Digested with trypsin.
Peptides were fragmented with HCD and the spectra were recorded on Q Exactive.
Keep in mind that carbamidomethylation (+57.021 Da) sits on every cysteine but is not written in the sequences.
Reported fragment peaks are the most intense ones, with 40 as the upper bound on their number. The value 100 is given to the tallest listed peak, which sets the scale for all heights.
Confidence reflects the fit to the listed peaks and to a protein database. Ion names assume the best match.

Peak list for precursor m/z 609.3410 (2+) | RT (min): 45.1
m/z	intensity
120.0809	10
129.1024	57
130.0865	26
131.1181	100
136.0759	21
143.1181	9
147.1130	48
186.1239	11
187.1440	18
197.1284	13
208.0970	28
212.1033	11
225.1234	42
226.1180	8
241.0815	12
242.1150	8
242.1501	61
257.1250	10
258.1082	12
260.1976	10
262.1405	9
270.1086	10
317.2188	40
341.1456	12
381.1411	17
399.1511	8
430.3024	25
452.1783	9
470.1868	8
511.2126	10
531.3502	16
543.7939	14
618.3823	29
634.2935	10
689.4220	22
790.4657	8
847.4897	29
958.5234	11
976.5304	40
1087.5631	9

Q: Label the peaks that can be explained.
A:
ion	m/z
y1	147.1130
y2	260.1976
y3	317.2188
y4	430.3024
y5	531.3502
y6	618.3823
y7	689.4220
y8	790.4657
y9	847.4897
y10	976.5304
b2	242.1501
y1-H2O	129.1024
y1-NH3	130.0865
y10-H2O	958.5234
y11-NH3	1087.5631
y11-H2O++	543.7939
b2-NH3	225.1234
internal QE	258.1082

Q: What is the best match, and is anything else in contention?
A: {"LQEGTASTLGIK": 0.99}

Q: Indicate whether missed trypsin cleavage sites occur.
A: None were missed.